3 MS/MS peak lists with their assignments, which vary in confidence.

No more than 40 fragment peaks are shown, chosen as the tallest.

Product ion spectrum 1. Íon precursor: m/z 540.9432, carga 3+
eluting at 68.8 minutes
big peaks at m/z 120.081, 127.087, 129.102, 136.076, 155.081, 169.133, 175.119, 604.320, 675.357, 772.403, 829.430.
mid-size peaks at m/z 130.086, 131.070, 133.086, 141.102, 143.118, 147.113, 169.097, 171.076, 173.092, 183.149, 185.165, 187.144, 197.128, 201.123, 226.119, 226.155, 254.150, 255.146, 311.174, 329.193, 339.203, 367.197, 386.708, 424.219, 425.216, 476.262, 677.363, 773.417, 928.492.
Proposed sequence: GDP[+15.9949]GPVGPVGPAGAFGPR (speculative, 30%); or something else (fair, 70%)
Peak identities: Imm-F at 120.081, y6 at 604.320, y9 at 829.430, y7 at 675.357, y8 at 772.403, y1 at 175.119, P[+15.9949]GPVG internal at 424.219, y8^2 at 386.708, y3 at 329.193, GPA internal at 226.119, y10 at 928.492, y4 at 476.262, P[+15.9949]GPV internal at 367.197, y2-NH3 at 255.146, GPVG internal at 311.174, GPV internal at 254.150

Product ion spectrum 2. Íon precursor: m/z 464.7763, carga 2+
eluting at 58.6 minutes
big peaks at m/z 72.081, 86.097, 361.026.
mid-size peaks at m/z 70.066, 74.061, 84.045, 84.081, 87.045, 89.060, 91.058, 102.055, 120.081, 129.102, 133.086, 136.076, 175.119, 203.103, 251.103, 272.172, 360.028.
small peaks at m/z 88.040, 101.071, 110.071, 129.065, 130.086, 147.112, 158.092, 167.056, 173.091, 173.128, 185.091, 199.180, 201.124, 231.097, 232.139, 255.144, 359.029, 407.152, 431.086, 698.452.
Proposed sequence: TESILIPR (speculative, 35%); or something else (fair, 65%)
Peak identities: Imm-L/I at 86.097, Imm-P at 70.066, y2 at 272.172, Imm-E at 102.055, Imm-E-H2O at 84.045, a1 at 74.061, y1 at 175.119, a2 at 203.103, y6 at 698.452, b2 at 231.097, y2-NH3 at 255.144, y1-NH3 at 158.092

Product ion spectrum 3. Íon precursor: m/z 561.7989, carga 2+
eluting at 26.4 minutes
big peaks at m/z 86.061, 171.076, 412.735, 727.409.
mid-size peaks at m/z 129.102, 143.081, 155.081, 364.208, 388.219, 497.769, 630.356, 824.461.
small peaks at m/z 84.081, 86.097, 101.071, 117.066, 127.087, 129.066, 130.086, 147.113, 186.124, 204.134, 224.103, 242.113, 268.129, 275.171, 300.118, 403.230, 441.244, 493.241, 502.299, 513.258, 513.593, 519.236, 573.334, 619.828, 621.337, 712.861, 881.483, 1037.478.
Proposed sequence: GAP[+15.9949]GPPGAVGAAGK (good, 90%)
PTMs: oxidation on P3 | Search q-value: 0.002
Peak identities: y10^2 at 412.735, P[+15.9949]G internal at 171.076, y9 at 727.409, y9^2 at 364.208, y12^2 at 497.769, AA internal at 143.081, y1-H2O at 129.102, y10 at 824.461, y8 at 630.356, GP internal at 155.081, y1 at 147.113, y11 at 881.483, GP-CO internal at 127.087, y5 at 403.230, y2 at 204.134, a2 at 101.071, Imm-K-NH3 at 84.081, y3 at 275.171, y1-NH3 at 130.086, P[+15.9949]GP internal at 268.129, b3 at 242.113, b2 at 129.066, y6 at 502.299, b6 at 493.241, y7 at 573.334, y2-H2O at 186.124, y11^2 at 441.244, b3-H2O at 224.103

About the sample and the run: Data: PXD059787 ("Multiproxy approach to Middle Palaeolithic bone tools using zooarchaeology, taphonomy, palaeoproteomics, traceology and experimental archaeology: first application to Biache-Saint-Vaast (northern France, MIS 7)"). Middle Palaeolithic bone tools from an archaeological site in northern France were studied with a combined zooarchaeological, taphonomic, palaeoproteomic, use-wear and experimental approach. Palaeoproteomics was used to identify the animal taxa (bovids, rhinoceroses, cervids) chosen as raw material for the tools. Each run is one archaeological bone specimen. Proteolysis was carried out with trypsin. Fragmentation mode: HCD.